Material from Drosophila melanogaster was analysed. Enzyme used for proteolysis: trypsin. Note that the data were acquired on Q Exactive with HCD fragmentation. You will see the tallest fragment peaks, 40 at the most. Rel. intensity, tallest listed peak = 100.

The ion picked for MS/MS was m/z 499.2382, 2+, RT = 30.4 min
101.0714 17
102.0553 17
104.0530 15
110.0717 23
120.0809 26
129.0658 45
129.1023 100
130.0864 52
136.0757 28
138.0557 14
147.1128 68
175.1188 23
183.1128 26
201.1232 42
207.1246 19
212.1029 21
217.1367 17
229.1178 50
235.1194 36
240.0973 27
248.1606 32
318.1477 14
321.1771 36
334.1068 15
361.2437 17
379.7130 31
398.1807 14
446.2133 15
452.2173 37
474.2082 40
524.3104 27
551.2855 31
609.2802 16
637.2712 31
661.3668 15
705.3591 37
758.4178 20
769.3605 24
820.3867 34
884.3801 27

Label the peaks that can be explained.
147.1128: y1, 321.1771: y3, 452.2173: y4, 551.2855: y5, 769.3605: y7, 884.3801: y8, 229.1178: b2, 129.1023: y1-H2O, 130.0864: y1-NH3, 705.3591: y7-CH4SO, 820.3867: y8-CH4SO, 201.1232: a2, 318.1477: int. AM(ox)V, 334.1068: int. DAM(ox), 104.0530: imm(M)

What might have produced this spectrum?
LDAM(ox)VMSSK
Certainty: 0.99

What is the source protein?
RNA helicase (fs(1)Yb, A0A075BHV8), residues 1033 to 1041; number of other genes with the same peptide: 1.

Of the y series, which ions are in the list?
y1, y3, y4, y5, y7 and y8.

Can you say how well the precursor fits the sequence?
Expected m/z 499.2383; deviation -0.2 ppm.